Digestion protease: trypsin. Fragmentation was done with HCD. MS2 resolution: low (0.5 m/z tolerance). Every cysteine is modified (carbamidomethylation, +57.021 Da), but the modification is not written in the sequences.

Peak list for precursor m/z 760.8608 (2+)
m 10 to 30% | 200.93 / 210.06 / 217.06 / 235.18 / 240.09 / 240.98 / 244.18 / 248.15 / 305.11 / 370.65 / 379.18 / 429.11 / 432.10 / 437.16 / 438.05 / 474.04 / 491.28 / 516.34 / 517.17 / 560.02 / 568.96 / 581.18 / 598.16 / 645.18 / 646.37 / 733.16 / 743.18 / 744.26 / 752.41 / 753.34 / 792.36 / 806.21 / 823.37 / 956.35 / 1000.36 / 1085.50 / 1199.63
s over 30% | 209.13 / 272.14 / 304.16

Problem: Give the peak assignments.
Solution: y5 = 516.34, y6 = 645.18, y7 = 792.36, y10 = 1199.63, b2 = 209.13, b4 = 437.16, b3-H2O = 304.16

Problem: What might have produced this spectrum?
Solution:
1. HAIDEYFEGGVQR - 0.99

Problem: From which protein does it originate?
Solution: Cyclic-di-AMP phosphodiesterase GdpP (gdpP, P37484), residues 647 to 659.

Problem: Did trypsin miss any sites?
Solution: No.

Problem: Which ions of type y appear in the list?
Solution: y5, y6, y7 and y10.